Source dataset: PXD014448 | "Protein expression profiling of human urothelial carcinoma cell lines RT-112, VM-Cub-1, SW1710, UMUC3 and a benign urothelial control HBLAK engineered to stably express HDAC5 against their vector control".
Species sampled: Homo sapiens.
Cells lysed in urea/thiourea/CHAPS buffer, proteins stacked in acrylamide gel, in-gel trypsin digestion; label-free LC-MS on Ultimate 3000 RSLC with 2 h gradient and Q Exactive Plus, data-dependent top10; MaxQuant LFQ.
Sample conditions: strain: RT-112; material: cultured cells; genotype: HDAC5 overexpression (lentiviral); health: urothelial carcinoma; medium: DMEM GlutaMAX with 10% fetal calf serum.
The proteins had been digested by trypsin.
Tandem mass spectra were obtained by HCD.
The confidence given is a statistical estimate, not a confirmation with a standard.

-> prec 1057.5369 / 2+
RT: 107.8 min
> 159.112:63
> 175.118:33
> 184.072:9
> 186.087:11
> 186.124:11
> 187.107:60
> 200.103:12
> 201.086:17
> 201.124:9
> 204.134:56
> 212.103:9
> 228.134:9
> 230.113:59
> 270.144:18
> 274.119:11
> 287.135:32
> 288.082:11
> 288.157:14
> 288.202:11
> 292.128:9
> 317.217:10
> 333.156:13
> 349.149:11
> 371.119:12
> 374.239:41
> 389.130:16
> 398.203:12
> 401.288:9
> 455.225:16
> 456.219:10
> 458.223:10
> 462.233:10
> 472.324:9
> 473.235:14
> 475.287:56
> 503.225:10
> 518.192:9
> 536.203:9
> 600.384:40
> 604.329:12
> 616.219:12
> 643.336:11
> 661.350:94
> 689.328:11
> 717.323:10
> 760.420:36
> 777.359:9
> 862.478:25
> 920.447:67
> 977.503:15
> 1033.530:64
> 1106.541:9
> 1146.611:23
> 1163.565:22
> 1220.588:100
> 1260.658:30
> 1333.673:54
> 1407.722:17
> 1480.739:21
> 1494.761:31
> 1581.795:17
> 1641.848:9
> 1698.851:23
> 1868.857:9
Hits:
- SVTQGFSFNILC[+57.0215]VGETGIGK, 0.99
Formula: C93H148N24O30S | Matched intensity: 64% | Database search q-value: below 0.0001 | Protein's organism: Homo sapiens | Neutral mass: 2113.059 Da
Peak identities: 661.350 [y(7)] | 920.447 [y(9)] | 1033.530 [y(10)] | 159.112 [a(2)] | 187.107 [b(2)] | 230.113 [int(TQ)] | 475.287 [y(5)] | 204.134 [y(2)] | 374.239 [y(4)] | 760.420 [y(8)] | 287.135 [int(TQG)] | 1494.761 [y(14)] | 1260.658 [y(12)] | 1698.851 [y(16)] | 1146.611 [y(11)] | 270.144 [b(3)-H2O] | 1407.722 [y(13)] | 455.225 [b(5)-H2O] | 288.157 [b(3)] | 473.235 [b(5)] | 333.156 [int(QGF)] | 398.203 [b(4)-H2O] | 604.329 [y(6)] | 186.124 [y(2)-H2O] | 689.328 [b(7)-H2O] | 186.087 [int(QG)] | 349.149 [int(SFN)] | 643.336 [y(7)-H2O] | 274.119 [int(LC[+57.0215])] | 462.233 [int(SFNI)] | 317.217 [y(3)] | 292.128 [int(GFS)] | 228.134 [int(NI)] | 212.103 [int(TQ-H2O)] | 201.124 [int(VT)]